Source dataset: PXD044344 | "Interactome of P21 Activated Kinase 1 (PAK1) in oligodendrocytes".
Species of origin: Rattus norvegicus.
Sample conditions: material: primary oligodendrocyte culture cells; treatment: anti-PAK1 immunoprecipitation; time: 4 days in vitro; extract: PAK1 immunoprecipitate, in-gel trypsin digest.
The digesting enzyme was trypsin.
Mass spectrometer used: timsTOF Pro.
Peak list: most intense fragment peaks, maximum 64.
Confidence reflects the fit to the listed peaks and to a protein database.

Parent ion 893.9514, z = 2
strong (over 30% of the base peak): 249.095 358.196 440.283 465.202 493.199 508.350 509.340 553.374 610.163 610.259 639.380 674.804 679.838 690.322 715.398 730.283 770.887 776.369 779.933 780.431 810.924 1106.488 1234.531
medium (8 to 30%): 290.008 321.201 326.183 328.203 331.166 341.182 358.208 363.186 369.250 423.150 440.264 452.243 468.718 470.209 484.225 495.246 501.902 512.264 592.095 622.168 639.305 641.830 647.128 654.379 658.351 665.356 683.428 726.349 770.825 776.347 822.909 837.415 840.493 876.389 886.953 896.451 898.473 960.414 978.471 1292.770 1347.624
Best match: AAALLLQNDTNADIESK - very likely
PTMs: none; Calculated mass: 1785.9109 Da; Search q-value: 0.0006
Fragment ions:
* 363.19 = y3
* 440.28 = b5
* 553.37 = b6
* 776.37 = y7
* 822.91 = y15²⁺
* 1106.49 = y10
* 1234.53 = y11
* 1347.62 = y12